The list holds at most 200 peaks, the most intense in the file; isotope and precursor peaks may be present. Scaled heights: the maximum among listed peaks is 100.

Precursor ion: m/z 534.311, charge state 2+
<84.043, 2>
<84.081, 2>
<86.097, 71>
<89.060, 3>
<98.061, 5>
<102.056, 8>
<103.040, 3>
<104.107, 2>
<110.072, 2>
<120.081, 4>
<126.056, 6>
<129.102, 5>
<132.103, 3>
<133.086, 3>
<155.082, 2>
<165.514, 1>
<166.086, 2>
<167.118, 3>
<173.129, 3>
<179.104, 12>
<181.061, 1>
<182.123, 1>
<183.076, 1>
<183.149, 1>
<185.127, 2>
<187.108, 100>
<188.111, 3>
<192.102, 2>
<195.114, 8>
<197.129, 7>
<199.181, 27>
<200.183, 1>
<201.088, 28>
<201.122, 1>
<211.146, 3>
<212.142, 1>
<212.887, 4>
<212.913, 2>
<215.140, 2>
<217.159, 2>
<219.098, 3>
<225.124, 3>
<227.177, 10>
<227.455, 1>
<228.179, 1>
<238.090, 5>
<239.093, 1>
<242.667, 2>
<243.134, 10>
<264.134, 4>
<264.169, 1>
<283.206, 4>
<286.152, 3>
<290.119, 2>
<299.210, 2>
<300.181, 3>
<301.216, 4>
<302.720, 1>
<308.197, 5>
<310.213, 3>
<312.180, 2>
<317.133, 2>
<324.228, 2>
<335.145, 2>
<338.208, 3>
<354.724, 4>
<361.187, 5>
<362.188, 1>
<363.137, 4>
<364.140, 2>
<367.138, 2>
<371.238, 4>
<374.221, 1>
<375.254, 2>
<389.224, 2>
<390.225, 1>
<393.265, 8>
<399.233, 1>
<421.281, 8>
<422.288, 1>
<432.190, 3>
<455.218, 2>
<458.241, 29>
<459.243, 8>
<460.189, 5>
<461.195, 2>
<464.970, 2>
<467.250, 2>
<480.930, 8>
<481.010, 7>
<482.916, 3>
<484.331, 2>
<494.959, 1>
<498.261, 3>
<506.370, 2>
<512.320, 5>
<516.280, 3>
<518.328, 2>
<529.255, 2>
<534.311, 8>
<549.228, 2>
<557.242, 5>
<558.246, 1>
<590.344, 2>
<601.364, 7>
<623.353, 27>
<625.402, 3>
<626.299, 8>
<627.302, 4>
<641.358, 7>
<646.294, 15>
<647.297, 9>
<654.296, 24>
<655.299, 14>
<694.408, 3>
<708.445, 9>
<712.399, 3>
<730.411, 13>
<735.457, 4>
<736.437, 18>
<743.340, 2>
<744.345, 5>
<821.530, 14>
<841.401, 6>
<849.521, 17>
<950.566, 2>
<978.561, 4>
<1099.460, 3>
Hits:
#1 (-17.03)-QLIERILEA (prob. 0.99)
Calculated monoisotopic mass: 1066.6023 Da
Intensity explained: 33%
Bond coverage: 7 of 8
Source protein: Serine/threonine-protein phosphatase 6 regulatory subunit 3 (PPP6R3, Q5H9R7)
Location: 432-440
Organism: Homo sapiens
Observed mass: 1066.607 Da
Fragment matches:
- 86.097: Imm-L/I
- 201.088: y2-H2O
- 623.353: b5
- 736.437: b6
- 849.521: b7
- 821.530: a7
- 730.411: y6
- 708.445: a6
- 534.311: parent^2
- 102.056: Imm-E
- 197.129: a2
- 601.364: y5
- 512.320: LIER internal
- 978.561: b8
- 338.208: b3
- 712.399: y6-H2O
- 310.213: a3
- 219.098: y2
- 225.124: b2
- 950.566: a8
- 312.180: b5^2
- 84.043: a1
- 467.250: b4
- 399.233: IER internal

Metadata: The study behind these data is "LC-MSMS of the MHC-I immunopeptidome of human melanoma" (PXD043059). Origin (species): Homo sapiens. Experimental condition: extract: MHC class I immunoprecipitated peptides. There was no protease digestion in this experiment. The measurements were made on orbitrap.